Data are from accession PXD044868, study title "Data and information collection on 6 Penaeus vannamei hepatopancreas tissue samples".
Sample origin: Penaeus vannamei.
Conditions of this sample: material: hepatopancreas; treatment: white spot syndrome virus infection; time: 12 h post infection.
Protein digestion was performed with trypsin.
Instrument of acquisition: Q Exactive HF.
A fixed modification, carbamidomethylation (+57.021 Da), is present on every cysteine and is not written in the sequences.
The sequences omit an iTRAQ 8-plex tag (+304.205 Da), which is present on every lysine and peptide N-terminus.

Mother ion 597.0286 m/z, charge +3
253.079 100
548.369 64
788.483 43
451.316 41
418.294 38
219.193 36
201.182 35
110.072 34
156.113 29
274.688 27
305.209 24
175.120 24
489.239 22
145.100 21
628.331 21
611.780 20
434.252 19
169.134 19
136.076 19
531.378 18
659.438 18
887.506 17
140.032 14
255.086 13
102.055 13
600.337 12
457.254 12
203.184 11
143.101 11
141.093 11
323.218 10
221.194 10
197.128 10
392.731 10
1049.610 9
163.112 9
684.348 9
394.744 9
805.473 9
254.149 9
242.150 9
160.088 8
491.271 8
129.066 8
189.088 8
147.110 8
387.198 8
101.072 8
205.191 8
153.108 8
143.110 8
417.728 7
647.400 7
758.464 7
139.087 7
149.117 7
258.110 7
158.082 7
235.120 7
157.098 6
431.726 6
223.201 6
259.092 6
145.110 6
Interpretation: ILQEPVGAEPK
ID confidence: 0.99
PTMs: only the fixed ones | Calculated monoisotopic mass: 1788.0607 Da | Matched intensity: 32% | Source protein: Dystonin (C7M84_001424, A0A423TTR8) | Protein positions: 698-708 | Species: Penaeus vannamei | Measured neutral mass: 1788.064 Da | Order not fixed by the main ion series: P5-V6, G7-E9
Annotated peaks:
101.072  Imm-Q
102.055  Imm-E
254.149  int PVG
258.110  int GAE
274.688  y_2++
305.209  tag ion
418.294  b_1
451.316  y_1
531.378  b_2
548.369  y_2
659.438  b_3
788.483  b_4
805.473  y_5
887.506  y_6-NH3